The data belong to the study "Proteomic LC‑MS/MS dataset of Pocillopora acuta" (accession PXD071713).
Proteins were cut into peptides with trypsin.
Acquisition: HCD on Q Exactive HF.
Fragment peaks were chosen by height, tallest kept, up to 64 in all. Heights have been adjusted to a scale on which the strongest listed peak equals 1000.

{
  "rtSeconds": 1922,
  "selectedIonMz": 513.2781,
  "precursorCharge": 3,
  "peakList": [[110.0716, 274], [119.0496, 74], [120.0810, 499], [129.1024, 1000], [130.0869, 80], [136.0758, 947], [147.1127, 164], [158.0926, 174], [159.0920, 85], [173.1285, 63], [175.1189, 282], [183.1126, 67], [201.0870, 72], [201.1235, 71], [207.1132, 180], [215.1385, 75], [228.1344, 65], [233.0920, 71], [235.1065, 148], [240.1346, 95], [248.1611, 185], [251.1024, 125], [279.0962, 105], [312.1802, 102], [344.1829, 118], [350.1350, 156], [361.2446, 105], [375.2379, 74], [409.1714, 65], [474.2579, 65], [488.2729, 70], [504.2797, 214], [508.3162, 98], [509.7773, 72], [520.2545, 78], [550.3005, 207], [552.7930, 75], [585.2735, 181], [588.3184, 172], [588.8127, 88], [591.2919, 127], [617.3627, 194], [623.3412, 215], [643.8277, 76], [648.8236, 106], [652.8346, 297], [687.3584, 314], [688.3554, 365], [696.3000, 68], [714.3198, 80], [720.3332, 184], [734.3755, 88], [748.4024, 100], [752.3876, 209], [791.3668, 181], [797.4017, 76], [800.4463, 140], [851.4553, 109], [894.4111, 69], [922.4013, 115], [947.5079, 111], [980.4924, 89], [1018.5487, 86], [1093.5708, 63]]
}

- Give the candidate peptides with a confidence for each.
  LKDYAFIHFVER, 99%

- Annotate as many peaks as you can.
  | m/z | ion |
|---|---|
| 175.1189 | y1 |
| 550.3005 | y4 |
| 687.3584 | y5 |
| 344.1829 | y5^2 |
| 800.4463 | y6 |
| 947.5079 | y7 |
| 474.2579 | y7^2 |
| 1018.5487 | y8 |
| 509.7773 | y8^2 |
| 648.8236 | y10^2 |
| 158.0926 | y1-NH3 |
| 350.1350 | int(DYA) |
| 110.0716 | immonium H |
| 120.0810 | immonium F |
| 136.0758 | immonium Y |
Probably mixed in: RYAEAEAMIESLR (3+), giving y3 375.2379, y4 504.2797, b4 520.2545, b5 591.2919, y5 617.3627, b6 720.3332, y6 748.4024, b7 791.3668